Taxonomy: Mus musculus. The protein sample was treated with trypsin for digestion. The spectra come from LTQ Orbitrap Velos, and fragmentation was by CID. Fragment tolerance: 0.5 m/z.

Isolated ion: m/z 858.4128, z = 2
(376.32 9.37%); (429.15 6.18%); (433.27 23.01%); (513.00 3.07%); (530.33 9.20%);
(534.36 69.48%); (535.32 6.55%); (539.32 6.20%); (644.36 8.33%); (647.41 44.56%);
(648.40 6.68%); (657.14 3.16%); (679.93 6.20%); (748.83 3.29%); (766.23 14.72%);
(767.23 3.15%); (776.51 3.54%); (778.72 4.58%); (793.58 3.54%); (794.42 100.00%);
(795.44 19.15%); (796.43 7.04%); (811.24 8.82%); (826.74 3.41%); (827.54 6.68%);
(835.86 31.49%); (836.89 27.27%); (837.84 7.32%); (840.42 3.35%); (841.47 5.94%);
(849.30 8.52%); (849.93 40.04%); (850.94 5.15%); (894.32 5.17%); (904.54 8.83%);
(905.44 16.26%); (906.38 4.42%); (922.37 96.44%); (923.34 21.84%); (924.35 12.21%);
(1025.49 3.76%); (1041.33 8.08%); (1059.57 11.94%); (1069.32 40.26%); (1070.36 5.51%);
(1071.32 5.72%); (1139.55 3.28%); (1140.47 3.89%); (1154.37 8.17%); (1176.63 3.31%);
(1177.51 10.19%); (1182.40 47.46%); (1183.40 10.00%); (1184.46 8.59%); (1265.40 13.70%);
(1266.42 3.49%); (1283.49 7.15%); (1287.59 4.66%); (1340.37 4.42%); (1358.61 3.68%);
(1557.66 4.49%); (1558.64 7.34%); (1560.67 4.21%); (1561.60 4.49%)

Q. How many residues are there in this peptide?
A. Number of residues: 11.

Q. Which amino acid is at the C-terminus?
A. Lysine, K.

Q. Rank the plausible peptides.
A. C(+125.05)EAC(+125.05)HQFITGK(+229.16)
Est. probability: 99%

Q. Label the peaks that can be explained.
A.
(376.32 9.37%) [y1]; (429.15 6.18%) [b3]; (433.27 23.01%) [y2]; (513.00 3.07%) [?]; (530.33 9.20%) [y7^2];
(534.36 69.48%) [y3]; (535.32 6.55%) [y3+i]; (539.32 6.20%) [?]; (644.36 8.33%) [y8^2]; (647.41 44.56%) [y4];
(648.40 6.68%) [y4+i]; (657.14 3.16%) [b4]; (679.93 6.20%) [y9^2]; (748.83 3.29%) [?]; (766.23 14.72%) [a5];
(767.23 3.15%) [?]; (776.51 3.54%) [y5-H2O]; (778.72 4.58%) [?]; (793.58 3.54%) [?]; (794.42 100.00%) [y5];
(795.44 19.15%) [y5+i]; (796.43 7.04%) [?]; (811.24 8.82%) [?]; (826.74 3.41%) [?]; (827.54 6.68%) [?];
(835.86 31.49%) [?]; (836.89 27.27%) [?]; (837.84 7.32%) [?]; (840.42 3.35%) [?]; (841.47 5.94%) [?];
(849.30 8.52%) [parent-H2O^2]; (849.93 40.04%) [?]; (850.94 5.15%) [?]; (894.32 5.17%) [a6]; (904.54 8.83%) [y6-H2O];
(905.44 16.26%) [?]; (906.38 4.42%) [?]; (922.37 96.44%) [b6 or y6]; (923.34 21.84%) [?]; (924.35 12.21%) [?];
(1025.49 3.76%) [?]; (1041.33 8.08%) [a7]; (1059.57 11.94%) [y7]; (1069.32 40.26%) [b7]; (1070.36 5.51%) [b7+i];
(1071.32 5.72%) [?]; (1139.55 3.28%) [?]; (1140.47 3.89%) [?]; (1154.37 8.17%) [a8]; (1176.63 3.31%) [?];
(1177.51 10.19%) [?]; (1182.40 47.46%) [b8]; (1183.40 10.00%) [b8+i]; (1184.46 8.59%) [?]; (1265.40 13.70%) [b9-H2O];
(1266.42 3.49%) [?]; (1283.49 7.15%) [b9]; (1287.59 4.66%) [y8]; (1340.37 4.42%) [b10]; (1358.61 3.68%) [y9];
(1557.66 4.49%) [?]; (1558.64 7.34%) [?]; (1560.67 4.21%) [?]; (1561.60 4.49%) [?]